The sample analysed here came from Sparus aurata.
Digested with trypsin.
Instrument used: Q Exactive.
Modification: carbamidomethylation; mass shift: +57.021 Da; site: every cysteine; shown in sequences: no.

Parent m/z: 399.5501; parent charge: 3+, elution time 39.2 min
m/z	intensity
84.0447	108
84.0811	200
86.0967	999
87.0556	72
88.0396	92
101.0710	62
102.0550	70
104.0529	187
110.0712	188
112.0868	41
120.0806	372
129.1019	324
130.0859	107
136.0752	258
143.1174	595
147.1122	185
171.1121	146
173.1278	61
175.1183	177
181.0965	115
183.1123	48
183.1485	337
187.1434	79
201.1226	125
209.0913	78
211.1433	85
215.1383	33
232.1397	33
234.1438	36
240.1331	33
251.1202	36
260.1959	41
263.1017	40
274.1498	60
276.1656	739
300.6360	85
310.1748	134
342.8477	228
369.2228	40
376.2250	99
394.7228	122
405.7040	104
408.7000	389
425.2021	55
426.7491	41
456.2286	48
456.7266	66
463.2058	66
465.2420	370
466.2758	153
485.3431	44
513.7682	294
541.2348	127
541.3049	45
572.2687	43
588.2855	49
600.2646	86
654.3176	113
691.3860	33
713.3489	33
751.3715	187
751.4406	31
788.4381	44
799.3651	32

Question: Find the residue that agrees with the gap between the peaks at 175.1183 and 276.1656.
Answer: The step is 101.0473; threonine (T) has residue mass 101.0477 and matches it.

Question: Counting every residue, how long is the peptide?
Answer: 11 residues long.

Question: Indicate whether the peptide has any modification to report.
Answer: No, none.

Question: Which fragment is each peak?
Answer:
- 175.1183: y(1)
- 276.1656: y(2)
- 274.1498: y(4)^2+
- 408.7000: y(7)^2+
- 465.2420: y(8)^2+
- 513.7682: y(9)^2+
- 342.8477: y(9)^3+
- 171.1121: b(2)
- 799.3651: y(7)-17
- 456.7266: y(8)-17^2+
- 788.4381: b(8)-18
- 394.7228: b(8)-18^2+
- 143.1174: a(2)
- 183.1485: internal LP-28
- 211.1433: internal LP
- 86.0967: immonium L/I
- 88.0396: immonium D
- 112.0868: immonium R-17

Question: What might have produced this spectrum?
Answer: GLPLGPDRDTR
ID confidence: confident, 99%